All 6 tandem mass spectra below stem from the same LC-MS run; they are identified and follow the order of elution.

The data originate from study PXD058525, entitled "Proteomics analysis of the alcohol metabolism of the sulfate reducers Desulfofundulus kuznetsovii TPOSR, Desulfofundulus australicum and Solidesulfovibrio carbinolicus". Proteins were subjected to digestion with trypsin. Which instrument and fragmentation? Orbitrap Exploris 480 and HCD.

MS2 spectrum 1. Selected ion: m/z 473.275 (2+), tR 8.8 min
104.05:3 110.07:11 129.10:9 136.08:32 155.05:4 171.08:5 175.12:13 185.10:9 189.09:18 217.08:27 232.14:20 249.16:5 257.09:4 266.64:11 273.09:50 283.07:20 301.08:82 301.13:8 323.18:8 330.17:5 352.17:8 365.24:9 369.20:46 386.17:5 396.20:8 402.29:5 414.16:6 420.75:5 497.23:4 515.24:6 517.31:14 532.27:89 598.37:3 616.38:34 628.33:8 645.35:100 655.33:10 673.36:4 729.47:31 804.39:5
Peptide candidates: {"SEIVDRVK": "confident"}
Assignments:
y3 402.29
y4 517.31
y5 616.38
y6 729.47
y6++ 365.24
b2 217.08
b3 330.17
y1-H2O 129.10
y5-H2O 598.37
y7-H2O++ 420.75
a2 189.09

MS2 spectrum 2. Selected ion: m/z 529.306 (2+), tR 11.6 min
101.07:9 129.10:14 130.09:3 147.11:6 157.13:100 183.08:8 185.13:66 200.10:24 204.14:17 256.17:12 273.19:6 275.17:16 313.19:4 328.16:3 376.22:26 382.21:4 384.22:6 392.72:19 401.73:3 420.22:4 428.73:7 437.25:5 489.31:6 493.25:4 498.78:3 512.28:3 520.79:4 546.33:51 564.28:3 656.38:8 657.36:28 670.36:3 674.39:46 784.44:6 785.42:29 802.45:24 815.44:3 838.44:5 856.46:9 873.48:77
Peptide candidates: {"ALAQQGLTAGK": "confident"}
Assignments:
y1 147.11
y2 204.14
y3 275.17
y4 376.22
y5 489.31
y6 546.33
y7 674.39
y8 802.45
y8++ 401.73
y9 873.48
y9++ 437.25
b2 185.13
b3 256.17
b5 512.28
y1-H2O 129.10
y1-NH3 130.09
y7-H2O 656.38
y7-NH3 657.36
y8-H2O 784.44
y8-NH3 785.42
y8-H2O++ 392.72
y9-NH3 856.46
y9-NH3++ 428.73
a2 157.13
int. AQ 200.10
int. LAQ 313.19
int. AQQ 328.16
Imm-Q 101.07

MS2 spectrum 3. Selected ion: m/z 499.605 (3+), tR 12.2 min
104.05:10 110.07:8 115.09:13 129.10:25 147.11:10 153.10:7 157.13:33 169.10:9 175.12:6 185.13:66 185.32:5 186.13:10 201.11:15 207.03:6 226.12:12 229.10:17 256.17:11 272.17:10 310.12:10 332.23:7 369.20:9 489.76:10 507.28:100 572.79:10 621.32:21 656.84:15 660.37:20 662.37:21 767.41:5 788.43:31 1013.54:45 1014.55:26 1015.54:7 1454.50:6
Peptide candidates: {"LAAPMPQGAGAAEGKK": "confident"}
Assignments:
y1 147.11
y3 332.23
y7 660.37
y9 788.43
y11 1013.54
y11++ 507.28
y12++ 572.79
y13++ 621.32
y14++ 656.84
b2 185.13
b3 256.17
y1-H2O 129.10
a2 157.13
int. AP 169.10
int. GK 186.13
int. PM-CO 201.11
int. PQ 226.12
int. PM 229.10
Imm-M 104.05

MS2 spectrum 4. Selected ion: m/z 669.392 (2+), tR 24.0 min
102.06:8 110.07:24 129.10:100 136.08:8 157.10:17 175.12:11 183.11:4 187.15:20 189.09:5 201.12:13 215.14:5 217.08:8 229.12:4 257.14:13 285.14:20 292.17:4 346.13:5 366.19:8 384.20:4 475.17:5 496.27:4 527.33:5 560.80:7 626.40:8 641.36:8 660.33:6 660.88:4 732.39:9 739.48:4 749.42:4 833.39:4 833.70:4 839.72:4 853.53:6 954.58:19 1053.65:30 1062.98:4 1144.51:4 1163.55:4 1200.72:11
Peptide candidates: {"HFVTNLVAPIAR": "confident"}
Assignments:
y1 175.12
y5 527.33
y6 626.40
y7 739.48
y8 853.53
y9 954.58
y10 1053.65
y11 1200.72
b2 285.14
b3 384.20
b3-H2O 366.19
a2 257.14
precursor-NH3++ 660.88
Imm-H 110.07

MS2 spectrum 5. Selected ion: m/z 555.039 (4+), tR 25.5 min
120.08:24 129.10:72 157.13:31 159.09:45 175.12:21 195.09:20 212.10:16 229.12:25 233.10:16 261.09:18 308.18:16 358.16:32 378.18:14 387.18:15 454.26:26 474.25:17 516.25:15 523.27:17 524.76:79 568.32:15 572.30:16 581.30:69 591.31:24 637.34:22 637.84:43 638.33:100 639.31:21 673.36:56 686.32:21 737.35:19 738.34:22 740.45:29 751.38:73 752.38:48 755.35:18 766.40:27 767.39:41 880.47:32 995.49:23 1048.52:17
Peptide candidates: {"METPNISVAILTNNQHHAAR": "fairly confident"}
Assignments:
y1 175.12
y4 454.26
y5 591.31
y9 1048.52
y9++ 524.76
y10++ 581.30
y11++ 637.84
y12++ 673.36
y14++ 766.40
b2 261.09
b6 686.32
y9-NH3++ 516.25
y10-H2O++ 572.30
b7-H2O 755.35
a2 233.10

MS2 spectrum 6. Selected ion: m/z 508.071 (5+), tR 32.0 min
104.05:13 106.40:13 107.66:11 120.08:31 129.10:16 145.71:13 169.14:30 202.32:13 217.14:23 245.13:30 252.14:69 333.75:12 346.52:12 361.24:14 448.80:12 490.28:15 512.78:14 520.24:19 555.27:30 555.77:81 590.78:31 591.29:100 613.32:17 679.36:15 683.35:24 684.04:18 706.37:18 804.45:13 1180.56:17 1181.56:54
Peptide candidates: {"LMLMPLDDHLVHRGDGVFETLK": "fairly confident"}
Assignments:
y3 361.24
y4 490.28
y12++ 679.36
y16+++ 613.32
y18+++ 683.35
b2 245.13
y1-H2O 129.10
a2 217.14
Imm-M 104.05
Imm-F 120.08